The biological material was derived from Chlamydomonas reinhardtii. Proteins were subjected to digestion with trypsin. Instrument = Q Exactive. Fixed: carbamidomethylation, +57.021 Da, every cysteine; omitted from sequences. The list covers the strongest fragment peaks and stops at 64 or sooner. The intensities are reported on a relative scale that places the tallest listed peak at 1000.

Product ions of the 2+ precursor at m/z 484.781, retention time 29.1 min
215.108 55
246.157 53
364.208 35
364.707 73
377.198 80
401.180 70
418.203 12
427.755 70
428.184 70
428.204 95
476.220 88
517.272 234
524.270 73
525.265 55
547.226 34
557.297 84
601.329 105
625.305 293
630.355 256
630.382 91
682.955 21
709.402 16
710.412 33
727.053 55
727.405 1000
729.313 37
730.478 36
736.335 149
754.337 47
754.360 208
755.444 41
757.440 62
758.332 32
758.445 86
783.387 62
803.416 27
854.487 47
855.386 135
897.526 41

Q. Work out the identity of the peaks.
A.
m/z 246.157: y_2 +AR
m/z 418.203: y_4 +GD
m/z 517.272: y_5 +V
m/z 630.355: y_6 +L
m/z 727.405: y_7 +P
m/z 364.208: y_7^2+
m/z 401.180: y_4-NH3
m/z 709.402: y_7-H2O

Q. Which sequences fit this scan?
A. AAVPLVGDAR (confidence 99%)